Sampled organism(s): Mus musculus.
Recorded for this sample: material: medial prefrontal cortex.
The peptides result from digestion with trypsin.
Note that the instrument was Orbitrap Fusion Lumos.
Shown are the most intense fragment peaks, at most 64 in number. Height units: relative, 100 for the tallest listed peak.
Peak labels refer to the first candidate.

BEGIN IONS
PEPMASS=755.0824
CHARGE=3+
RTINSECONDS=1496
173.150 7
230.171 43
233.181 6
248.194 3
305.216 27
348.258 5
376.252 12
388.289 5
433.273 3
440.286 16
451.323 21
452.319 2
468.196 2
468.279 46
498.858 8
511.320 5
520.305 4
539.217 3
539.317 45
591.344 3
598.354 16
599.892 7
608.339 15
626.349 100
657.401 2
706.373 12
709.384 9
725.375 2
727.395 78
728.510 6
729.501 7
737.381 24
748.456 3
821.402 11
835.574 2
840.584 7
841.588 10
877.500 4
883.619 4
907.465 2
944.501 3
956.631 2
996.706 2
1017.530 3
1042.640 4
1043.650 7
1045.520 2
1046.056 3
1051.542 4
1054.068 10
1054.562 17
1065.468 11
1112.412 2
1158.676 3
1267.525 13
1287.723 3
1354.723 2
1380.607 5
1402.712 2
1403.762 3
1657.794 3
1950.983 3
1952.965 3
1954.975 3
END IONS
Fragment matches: 305.216 -> cleaved tag | 348.258 -> a1 | 376.252 -> b1 | 433.273 -> b2 | 451.323 -> y1 | 498.858 -> y3^2+ | 520.305 -> b3 | 591.344 -> b4 | 599.892 -> y5^2+ | 657.401 -> y6^2+ | 706.373 -> b5 | 821.402 -> b6 | 883.619 -> y2 | 907.465 -> y11-NH3^2+ | 944.501 -> y12^2+ | 996.706 -> y3 | 1065.468 -> b8 | 1267.525 -> b10 | 1380.607 -> b11
Candidate: [+304.2071]-AGSADDEDSDIK[+304.2071]K[+304.2071]
Match confidence: 99%
Mods: a TMTpro tag on the N-terminus, a TMTpro tag on K12 and a TMTpro tag on K13; Elemental formula: C77[13C]21H162N18[15N]6O35; Explained intensity: 22%; Cleavages seen: 11 of 12; Taxon: Mus musculus; Order not fixed by the main ion series: S9-D10